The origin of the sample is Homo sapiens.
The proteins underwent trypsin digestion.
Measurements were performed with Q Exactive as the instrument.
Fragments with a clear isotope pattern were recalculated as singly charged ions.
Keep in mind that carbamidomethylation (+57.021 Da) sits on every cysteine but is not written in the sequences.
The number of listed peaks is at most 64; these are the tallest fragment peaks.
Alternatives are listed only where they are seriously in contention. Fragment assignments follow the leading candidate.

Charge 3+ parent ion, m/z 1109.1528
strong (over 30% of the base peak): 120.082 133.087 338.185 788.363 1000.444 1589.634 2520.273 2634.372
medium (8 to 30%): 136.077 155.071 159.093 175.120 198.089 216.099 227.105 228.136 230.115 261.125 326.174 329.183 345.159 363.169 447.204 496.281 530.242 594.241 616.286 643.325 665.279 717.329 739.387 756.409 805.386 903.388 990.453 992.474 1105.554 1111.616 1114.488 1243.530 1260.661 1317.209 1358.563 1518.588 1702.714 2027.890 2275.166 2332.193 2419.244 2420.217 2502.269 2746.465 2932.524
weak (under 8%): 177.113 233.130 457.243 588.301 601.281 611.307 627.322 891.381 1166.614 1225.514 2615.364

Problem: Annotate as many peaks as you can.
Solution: 120.082 [Imm-F]; 136.077 [Imm-Y]; 159.093 [Imm-W]; 175.120 [y1]; 198.089 [b2-18]; 216.099 [b2]; 227.105 [int. PE]; 233.130 [int. PY-28]; 261.125 [int. PY]; 326.174 [int. PEV]; 338.185 [y2]; 345.159 [b3-18]; 363.169 [b3]; 447.204 [int. PYW]; 594.241 [int. PYWM[Oxidation]]; 665.279 [int. PYWM[Oxidation]A]; 717.329 [y5]; 788.363 [y6]; 903.388 [y7]; 1000.444 [y8]; 1114.488 [y9]; 1225.514 [y10-18]; 1243.530 [y10]; 1358.563 [y11]; 1518.588 [y12]; 1589.634 [y13]; 1702.714 [y14]; 2027.890 [y17]

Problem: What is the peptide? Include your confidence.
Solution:
1. NTFIGTPYWM[Oxidation]APEVIACDENPDATYDYR - 0.95

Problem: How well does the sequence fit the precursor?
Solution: By calculation the m/z is 1109.1533, which means an error of -0.4 ppm.

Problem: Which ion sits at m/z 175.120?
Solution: The signal at m/z 175.120 is annotated y1: the last residue (R), charge 1+.

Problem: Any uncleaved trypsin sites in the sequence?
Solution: It has none.

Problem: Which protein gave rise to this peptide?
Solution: Misshapen-like kinase 1 (MINK1, Q8N4C8), residues 186 to 213 (shared; other genes: 1).